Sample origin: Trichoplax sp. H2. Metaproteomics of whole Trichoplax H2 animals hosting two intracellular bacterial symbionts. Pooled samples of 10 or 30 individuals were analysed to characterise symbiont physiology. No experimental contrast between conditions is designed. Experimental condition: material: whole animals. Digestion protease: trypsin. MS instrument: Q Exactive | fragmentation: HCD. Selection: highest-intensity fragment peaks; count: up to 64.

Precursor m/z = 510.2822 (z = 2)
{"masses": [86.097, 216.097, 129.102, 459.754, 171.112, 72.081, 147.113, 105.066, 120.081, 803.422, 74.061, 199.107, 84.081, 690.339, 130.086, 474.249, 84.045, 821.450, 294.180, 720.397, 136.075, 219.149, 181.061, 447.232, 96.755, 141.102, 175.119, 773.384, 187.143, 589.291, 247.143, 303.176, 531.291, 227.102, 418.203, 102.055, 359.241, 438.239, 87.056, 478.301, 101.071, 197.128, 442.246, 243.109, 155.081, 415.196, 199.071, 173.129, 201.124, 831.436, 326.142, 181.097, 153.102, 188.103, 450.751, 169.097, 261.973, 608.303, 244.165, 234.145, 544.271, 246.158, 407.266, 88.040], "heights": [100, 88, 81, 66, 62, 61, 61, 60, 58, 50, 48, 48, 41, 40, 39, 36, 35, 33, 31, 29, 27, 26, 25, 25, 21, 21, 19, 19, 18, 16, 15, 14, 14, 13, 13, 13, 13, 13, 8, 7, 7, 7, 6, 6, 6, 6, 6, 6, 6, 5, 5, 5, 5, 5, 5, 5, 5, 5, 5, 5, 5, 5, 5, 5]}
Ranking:
* TPTNQALFK - 0.99
Mods: none
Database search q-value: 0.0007
Order taken from the database: N4-Q5
Labelled peaks: {"74.061": "a1+", "84.045": "immonium Q-NH3", "84.081": "immonium K-NH3", "86.097": "immonium L/I", "87.056": "immonium N", "101.071": "immonium Q", "120.081": "immonium F", "129.102": "y1-H2O+", "130.086": "y1-NH3+", "147.113": "y1+", "171.112": "a2+", "181.097": "b2-H2O+", "199.107": "b2+", "294.180": "y2+", "407.266": "y3+", "415.196": "int(TNQA)", "450.751": "y8-H2O++", "459.754": "y8++", "478.301": "y4+", "720.397": "y6+", "821.450": "y7+"}